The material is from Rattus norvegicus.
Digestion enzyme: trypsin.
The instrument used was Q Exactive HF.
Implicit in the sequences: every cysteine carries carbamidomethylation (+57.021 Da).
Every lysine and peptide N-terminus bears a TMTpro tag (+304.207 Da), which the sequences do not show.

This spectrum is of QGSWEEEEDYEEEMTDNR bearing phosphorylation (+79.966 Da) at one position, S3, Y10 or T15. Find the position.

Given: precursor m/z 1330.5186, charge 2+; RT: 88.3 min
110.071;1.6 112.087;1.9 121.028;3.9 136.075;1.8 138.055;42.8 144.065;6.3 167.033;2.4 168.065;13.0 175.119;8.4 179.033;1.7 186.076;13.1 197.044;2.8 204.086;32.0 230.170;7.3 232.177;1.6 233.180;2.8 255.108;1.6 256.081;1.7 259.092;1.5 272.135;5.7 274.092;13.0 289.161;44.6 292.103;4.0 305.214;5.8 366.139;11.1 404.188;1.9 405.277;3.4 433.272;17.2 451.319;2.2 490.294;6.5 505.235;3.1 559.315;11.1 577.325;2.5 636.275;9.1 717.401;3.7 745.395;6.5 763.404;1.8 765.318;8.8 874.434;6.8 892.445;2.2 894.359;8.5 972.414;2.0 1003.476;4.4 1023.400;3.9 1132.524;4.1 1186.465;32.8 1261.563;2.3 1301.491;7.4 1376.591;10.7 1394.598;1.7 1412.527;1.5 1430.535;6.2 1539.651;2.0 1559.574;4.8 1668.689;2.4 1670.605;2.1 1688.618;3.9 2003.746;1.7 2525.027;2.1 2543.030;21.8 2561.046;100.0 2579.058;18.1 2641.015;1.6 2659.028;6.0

y9 at 1186.465, y10 at 1301.491 and y11 at 1430.535: consistent with S3, not with Y10. y5 at 636.275, y6 at 765.318 and y9 at 1186.465 can be explained by S3 but not by T15. Site: S3. Peptide: QGS[+79.9663]WEEEEDYEEEMTDNR.

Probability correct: 99%
Peak annotations: 175.12 = y1, 289.16 = y2, 404.19 = y3, 505.24 = y4, 636.28 = y5, 765.32 = y6, 894.36 = y7, 1023.40 = y8, 1186.47 = y9, 1301.49 = y10, 1430.54 = y11, 1559.57 = y12, 1688.62 = y13, 2003.75 = y15, 433.27 = b1, 490.29 = b2, 972.41 = b5, 272.14 = y2-NH3, 1412.53 = y11-H2O, 1670.61 = y13-H2O, 559.32 = b3-H3PO4, 745.40 = b4-H3PO4, 874.43 = b5-H3PO4, 1003.48 = b6-H3PO4, 1132.52 = b7-H3PO4, 1261.56 = b8-H3PO4, 1376.59 = b9-H3PO4, 1539.65 = b10-H3PO4, 1668.69 = b11-H3PO4, 405.28 = a1, 259.09 = int EE, 112.09 = R-NH3 immonium, 136.08 = Y immonium, 305.21 = intact tag